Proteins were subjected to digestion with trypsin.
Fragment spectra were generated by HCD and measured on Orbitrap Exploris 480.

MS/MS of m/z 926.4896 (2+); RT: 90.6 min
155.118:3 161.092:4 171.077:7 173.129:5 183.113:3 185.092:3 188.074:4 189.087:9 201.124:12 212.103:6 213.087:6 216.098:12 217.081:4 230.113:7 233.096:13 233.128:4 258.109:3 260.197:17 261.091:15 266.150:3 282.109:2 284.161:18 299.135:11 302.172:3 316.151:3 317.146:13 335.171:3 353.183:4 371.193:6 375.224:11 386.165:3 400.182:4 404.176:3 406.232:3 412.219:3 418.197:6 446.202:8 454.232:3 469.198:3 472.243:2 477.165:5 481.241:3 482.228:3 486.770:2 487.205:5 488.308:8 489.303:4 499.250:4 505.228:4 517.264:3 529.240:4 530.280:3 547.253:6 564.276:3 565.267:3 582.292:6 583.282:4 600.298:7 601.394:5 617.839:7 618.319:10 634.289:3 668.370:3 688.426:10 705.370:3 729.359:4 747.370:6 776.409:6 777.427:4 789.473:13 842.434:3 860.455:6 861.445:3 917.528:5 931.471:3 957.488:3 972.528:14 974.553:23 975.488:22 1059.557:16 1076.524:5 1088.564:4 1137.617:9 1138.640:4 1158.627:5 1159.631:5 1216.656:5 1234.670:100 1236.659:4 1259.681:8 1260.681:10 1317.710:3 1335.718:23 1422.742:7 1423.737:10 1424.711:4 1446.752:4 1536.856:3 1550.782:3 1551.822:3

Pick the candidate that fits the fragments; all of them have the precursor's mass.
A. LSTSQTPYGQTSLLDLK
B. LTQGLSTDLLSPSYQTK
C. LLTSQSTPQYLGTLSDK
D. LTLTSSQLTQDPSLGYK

A
b and y ions with a match: 15 for A, 0 for B, 0 for C and 1 for D.

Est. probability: 99%
What each peak is: y11 (1234.670) | y9 (974.553) | y12 (1335.718) | b3-H2O (284.161) | y2 (260.197) | internal TSQ (317.146) | y7 (789.473) | b2 (201.124) | internal SQ (216.098) | internal TSQ-H2O (299.135) | y3 (375.224) | y6 (688.426) | internal ST (189.087) | y10 (1137.617) | y4 (488.308) | internal PYGQ (446.202) | internal QT (230.113) | b6-H2O (600.298) | y11++ (617.839) | internal ST-H2O (171.077) | b4-H2O (371.193) | internal PYGQT (547.253) | internal TSQT (418.197) | internal QT-H2O (212.103) | a2 (173.129) | y5 (601.394) | y11-H2O (1216.656) | y8 (917.528) | y13-NH3 (1446.752) | b5-H2O (499.250) | internal ST-CO (161.092) | b5 (517.264) | b3 (302.172) | b2-H2O (183.113) | internal PYGQTS (634.289) | internal STSQ (404.176) | y12-H2O (1317.710)